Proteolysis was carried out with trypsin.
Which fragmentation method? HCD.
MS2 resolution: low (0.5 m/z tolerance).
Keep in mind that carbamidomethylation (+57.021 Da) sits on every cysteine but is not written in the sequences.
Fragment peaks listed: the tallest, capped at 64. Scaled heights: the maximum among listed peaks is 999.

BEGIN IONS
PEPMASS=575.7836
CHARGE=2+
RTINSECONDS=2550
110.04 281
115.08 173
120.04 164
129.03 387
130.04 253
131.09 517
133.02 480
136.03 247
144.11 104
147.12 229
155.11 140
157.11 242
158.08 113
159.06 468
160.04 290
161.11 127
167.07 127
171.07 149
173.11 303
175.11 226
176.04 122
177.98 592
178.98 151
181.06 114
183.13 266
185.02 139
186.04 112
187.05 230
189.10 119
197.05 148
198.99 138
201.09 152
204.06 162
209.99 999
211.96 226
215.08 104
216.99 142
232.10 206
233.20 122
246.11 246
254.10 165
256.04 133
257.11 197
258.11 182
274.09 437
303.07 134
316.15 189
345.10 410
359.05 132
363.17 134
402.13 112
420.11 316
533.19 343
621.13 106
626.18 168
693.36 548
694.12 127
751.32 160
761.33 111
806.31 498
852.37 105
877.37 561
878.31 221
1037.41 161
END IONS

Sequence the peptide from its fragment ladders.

The precursor appears at m/z 575.7836 with charge 2+; its neutral mass is 1149.553 Da.

y-ion series, C-terminus onward, starting at 19.018 (water plus a proton):
y1 147.12: +128.10 = K/Q
y3 363.17: +216.05 = perhaps D + T, or E + S (order unknown)
y4 420.11: +56.94 = G
y5 533.19: +113.08 = L/I
y6 693.36: +160.17 = C(+57.02)
y7 806.31: +112.95 = L/I
y8 877.37: +71.06 = A
y9 1037.41: +160.04 = C(+57.02)
What remains between the final y ion and the whole peptide (MH+)? 113.15 = L/I

b ions in order from the N-terminus, measured from a proton (1.007):
b2 274.09: +273.08 = perhaps C(+57.02) + L/I, or S + W (order unknown)
b3 345.10: +71.01 = A

Partial sequence: LCALCLG[gap 216.05](K/Q). Mass does not tell L from I, so L stands for either.

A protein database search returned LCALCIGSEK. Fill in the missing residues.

216.05 Da is SE, whose residues add up to 216.075.
The peptide's calculated mass is 1149.552 Da.

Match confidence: 99%
Fragment assignments: 147.12 y1, 363.17 y3, 420.11 y4, 533.19 y5, 693.36 y6, 806.31 y7, 877.37 y8, 1037.41 y9, 274.09 b2, 345.10 b3, 129.03 y1-H2O, 402.13 y4-H2O, 256.04 b2-H2O, 246.11 a2, 878.31 y8 iso1